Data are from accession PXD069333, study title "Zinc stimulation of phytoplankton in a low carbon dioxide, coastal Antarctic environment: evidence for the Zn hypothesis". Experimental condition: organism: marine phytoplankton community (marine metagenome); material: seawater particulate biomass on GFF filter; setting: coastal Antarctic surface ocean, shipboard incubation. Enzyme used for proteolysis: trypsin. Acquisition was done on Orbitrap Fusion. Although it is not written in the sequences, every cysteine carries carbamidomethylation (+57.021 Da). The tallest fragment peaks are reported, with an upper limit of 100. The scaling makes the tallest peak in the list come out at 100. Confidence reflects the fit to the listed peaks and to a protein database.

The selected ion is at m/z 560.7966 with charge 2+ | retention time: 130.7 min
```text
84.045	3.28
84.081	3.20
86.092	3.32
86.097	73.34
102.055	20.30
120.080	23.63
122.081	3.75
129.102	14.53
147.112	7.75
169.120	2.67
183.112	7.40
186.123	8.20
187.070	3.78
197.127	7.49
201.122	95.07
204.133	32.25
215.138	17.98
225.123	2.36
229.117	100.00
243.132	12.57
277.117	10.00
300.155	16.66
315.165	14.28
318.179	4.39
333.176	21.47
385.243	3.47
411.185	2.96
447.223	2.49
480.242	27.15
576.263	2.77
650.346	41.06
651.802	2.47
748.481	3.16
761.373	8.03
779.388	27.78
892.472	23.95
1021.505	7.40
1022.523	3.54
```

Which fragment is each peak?
229.117 (b2), 201.122 (a2), 86.097 (Imm-L/I), 650.346 (y6), 204.133 (y2), 779.388 (y7), 480.242 (y4), 892.472 (y8), 120.080 (Imm-F), 333.176 (y3), 102.055 (Imm-E), 215.138 (int. EI-CO), 300.155 (int. IEG), 129.102 (y1-H2O), 315.165 (y3-H2O), 243.132 (int. EI), 277.117 (int. FE), 186.123 (y2-H2O), 761.373 (y7-H2O), 147.112 (y1), 1021.505 (y9), 318.179 (int. GLF), 187.070 (int. EG), 84.045 (Imm-E-H2O), 84.081 (Imm-K-NH3), 447.223 (int. EGLF), 225.123 (int. EI-H2O)

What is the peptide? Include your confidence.
* VEIEGLFEGK (99%)

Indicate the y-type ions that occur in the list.
y1, y2, y3, y4, y6, y7, y8 and y9.